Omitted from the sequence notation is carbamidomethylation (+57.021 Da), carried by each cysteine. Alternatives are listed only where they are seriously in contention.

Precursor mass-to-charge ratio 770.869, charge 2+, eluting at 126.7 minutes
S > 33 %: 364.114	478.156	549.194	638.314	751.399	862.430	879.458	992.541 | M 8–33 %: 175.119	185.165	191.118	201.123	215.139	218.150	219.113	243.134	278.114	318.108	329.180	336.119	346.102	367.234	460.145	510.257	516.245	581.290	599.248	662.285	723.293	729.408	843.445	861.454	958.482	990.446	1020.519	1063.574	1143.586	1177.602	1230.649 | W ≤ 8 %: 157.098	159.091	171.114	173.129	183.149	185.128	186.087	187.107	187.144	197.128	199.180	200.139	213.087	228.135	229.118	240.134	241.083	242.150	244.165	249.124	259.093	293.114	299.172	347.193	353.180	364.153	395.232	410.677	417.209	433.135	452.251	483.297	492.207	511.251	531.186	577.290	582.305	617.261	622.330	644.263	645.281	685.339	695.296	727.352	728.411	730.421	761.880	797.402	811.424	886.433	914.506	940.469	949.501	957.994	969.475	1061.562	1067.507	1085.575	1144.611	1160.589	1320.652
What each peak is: 549.194: b5, 638.314: y6, 478.156: b4, 751.399: y7, 862.430: y8-NH3, 992.541: y9, 364.114: b3, 879.458: y8, 1063.574: y10, 336.119: a3, 218.150: y2, 510.257: y4, 460.145: b4-H2O, 346.102: b3-H2O, 861.454: y8-H2O, 201.123: y2-NH3, 329.180: y3-H2O, 278.114: internal YN, 581.290: y5, 347.193: y3, 242.150: internal LQ, 186.087: internal NA, 171.114: internal IG, 293.114: internal YE, 299.172: internal NAL, 1160.589: y11-NH3, 200.139: y2-H2O, 185.128: internal AL, 644.263: b6-H2O, 531.186: b5-H2O, 364.153: internal AYE
Top candidate: (+27.99)-DGYNALQIGAYEAK
Estimated probability: 80%
Next best: something else (20%)

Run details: Sample: Aquifex aeolicus. Experimental condition: strain: VF5; material: cells; medium: SME mineral medium with thiosulfate under H2/CO2; time: late exponential phase; extract: total protein extract (5% SDS), S-Trap digestion. enzyme=trypsin. The instrument in this experiment was Q Exactive; ions were fragmented by HCD.